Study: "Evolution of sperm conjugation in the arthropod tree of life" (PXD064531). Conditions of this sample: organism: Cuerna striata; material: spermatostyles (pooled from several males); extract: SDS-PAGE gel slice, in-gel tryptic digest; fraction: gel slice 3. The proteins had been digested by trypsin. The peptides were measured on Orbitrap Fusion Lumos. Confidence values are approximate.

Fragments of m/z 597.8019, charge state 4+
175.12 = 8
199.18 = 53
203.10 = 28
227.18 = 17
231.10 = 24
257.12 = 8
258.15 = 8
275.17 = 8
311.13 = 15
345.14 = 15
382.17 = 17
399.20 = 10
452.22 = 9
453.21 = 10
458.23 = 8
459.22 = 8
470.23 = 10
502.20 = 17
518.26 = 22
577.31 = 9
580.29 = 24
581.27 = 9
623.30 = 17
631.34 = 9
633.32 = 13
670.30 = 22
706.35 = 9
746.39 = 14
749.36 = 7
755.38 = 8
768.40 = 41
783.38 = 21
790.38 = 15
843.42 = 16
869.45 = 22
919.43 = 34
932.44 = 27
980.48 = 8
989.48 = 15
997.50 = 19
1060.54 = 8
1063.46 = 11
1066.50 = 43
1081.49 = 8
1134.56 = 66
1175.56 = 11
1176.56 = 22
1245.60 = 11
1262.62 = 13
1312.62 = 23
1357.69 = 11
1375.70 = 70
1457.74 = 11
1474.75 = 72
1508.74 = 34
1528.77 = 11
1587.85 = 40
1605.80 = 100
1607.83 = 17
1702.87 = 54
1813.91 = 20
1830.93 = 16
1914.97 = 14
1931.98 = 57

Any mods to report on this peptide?
No modifications to list.

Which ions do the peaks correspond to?
* 175.12 = y1
* 577.31 = y5
* 706.35 = y6
* 932.44 = y8
* 1060.54 = y9
* 1175.56 = y10
* 1312.62 = y11
* 1508.74 = y13
* 1605.80 = y14
* 502.20 = b4
* 670.30 = b6
* 783.38 = b7
* 755.38 = a7

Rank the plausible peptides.
HSNYPALPPVHDKPEETGPFR
ID confidence: 99%
Apparently also in the isolation window: IITETQDIVLQHQTHINEQK, charge 4, m/z 597.82; its peaks: b2 227.18, y2 275.17, y4 518.26, y5 631.34, y6 768.40, y7 869.45, y8 997.50, y9 1134.56, y10 1262.62, y11 1375.70, y13 1587.85, y14 1702.87, y15 1830.93, y16 1931.98